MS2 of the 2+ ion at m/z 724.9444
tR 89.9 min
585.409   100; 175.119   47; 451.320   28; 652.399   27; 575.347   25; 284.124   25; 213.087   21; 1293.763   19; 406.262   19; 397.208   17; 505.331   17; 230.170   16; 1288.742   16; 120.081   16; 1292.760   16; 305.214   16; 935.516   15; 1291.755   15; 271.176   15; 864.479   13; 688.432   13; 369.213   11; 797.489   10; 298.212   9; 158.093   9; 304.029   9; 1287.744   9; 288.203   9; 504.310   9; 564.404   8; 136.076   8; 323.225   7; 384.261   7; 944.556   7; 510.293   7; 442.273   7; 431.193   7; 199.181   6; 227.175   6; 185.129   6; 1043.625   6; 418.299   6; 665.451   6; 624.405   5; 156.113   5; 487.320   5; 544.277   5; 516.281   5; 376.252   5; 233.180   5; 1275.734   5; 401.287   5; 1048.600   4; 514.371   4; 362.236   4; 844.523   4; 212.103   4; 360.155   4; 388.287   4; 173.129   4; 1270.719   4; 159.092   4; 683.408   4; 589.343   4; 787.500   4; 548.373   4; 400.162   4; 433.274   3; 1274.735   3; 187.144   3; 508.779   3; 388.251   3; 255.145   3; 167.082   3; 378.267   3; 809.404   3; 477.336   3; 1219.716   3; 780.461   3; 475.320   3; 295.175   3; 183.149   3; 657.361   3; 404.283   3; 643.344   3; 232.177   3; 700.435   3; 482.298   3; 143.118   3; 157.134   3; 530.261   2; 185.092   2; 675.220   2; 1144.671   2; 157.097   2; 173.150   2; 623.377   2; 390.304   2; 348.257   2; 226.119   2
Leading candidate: (tmtpro)-TVFPDAIIIR - high
Modified residues: a TMTpro tag on the N-terminus | Formula: C62[13C]7H114N14[15N]2O17 | Theoretical neutral mass: 1447.8723 Da | Precursor error: +1.3 ppm | Matched intensity: 57% | Bond coverage: 9 of 9 | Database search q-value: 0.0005 | Source protein: NADH dehydrogenase [ubiquinone] 1 alpha subcomplex subunit 9, mitochondrial (Ndufa9, Q5BK63) | Organism: Rattus norvegicus | Neutral mass: 1447.874 Da | Order not fixed by the main ion series: none
Fragment ions: immonium F 120.081, AI-28 internal 157.134, y1-17 158.093, y1 175.119, PD-28 internal 185.092, AI internal 185.129, II-28 internal 199.181, PD internal 213.087, II internal 227.175, y2-17 271.176, PDA internal 284.124, y2 288.203, AII internal 298.212, intact tag 305.214, FPD internal 360.155, a1 378.267, y3-17 384.261, PDAI internal 397.208, y3 401.287, b1 406.262, FPDA internal 431.193, a2 477.336, b2-18 487.320, b2 505.331, PDAII internal 510.293, y4 514.371, y5 585.409, PDAIII internal 623.377, a3 624.405, b3 652.399, y6-17 683.408, y6 700.435, y7-17 780.461, y7 797.489, b5 864.479, b6 935.516, y8 944.556, y9 1043.625, b7 1048.600

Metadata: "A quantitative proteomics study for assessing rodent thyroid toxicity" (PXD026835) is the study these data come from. Organism of origin: Rattus norvegicus. Experimental condition: strain: Wistar (RjHan:WI), male; material: liver; fraction: 1. Proteolytic enzyme: trypsin. The fragmentation method was HCD, and the measurements were made on Q Exactive HF.